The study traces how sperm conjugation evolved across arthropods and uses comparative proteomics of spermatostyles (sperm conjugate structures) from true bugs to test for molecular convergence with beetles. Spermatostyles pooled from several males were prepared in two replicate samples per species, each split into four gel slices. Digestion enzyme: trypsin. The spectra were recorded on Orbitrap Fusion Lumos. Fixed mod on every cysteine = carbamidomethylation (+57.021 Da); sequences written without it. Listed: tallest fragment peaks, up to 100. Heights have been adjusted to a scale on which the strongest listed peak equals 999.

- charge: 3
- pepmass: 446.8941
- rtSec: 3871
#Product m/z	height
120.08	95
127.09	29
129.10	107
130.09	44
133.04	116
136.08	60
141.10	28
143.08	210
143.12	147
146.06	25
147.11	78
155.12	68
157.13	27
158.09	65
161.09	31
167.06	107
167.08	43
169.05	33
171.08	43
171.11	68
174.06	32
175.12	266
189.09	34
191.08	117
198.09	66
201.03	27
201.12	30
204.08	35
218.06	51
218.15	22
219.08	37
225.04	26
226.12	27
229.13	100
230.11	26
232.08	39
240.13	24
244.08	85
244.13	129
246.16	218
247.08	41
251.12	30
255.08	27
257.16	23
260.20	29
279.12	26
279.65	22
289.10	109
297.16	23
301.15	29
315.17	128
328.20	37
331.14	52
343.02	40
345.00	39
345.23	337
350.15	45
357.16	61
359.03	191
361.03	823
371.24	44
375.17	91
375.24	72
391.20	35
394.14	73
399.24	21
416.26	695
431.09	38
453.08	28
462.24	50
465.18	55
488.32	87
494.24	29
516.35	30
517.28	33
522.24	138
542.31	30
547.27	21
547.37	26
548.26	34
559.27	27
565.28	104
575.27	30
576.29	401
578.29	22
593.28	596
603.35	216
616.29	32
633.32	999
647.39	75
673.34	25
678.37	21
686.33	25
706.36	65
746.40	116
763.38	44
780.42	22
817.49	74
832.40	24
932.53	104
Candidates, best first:
1) KDMFALGCAVAR, probability 99%
Mods: only the fixed ones
Calculated monoisotopic mass: 1337.6584 Da
Precursor mass error: +1.5 ppm
Matched intensity: 59%
Protein match: Cytosol aminopeptidase domain-containing protein (g.16068, A0A1B6FD08)
Position in protein: 118-129
Measured neutral mass: 1337.660 Da
Residues the ladder does not order: K1-D2
Matched peaks:
633.32 → y_6
416.26 → y_4
593.28 → b_5
576.29 → y_5
345.23 → y_3
175.12 → y_1
246.16 → y_2
143.12 → int(LG-CO)
522.24 → b_4
244.13 → b_2
133.04 → imm(C(cam))
746.40 → y_7
289.10 → int(GCA)
565.28 → a_5
229.13 → y_2-NH3
120.08 → imm(F)
375.17 → b_3
394.14 → int(DMF)
171.11 → int(LG)
158.09 → y_1-NH3
706.36 → b_6
357.16 → b_3-H2O
465.18 → int(DMFA)
331.14 → int(LGC)
218.06 → int(GC)
350.15 → int(MFA)
763.38 → b_7
247.08 → int(DM)
232.08 → int(CA)
219.08 → int(DM-CO)
328.20 → y_3-NH3
204.08 → int(CA-CO)
616.29 → y_6-NH3
575.27 → b_5-H2O
251.12 → int(MF-CO)
494.24 → a_4
226.12 → b_2-H2O
279.12 → int(MF)
678.37 → a_6
399.24 → y_4-NH3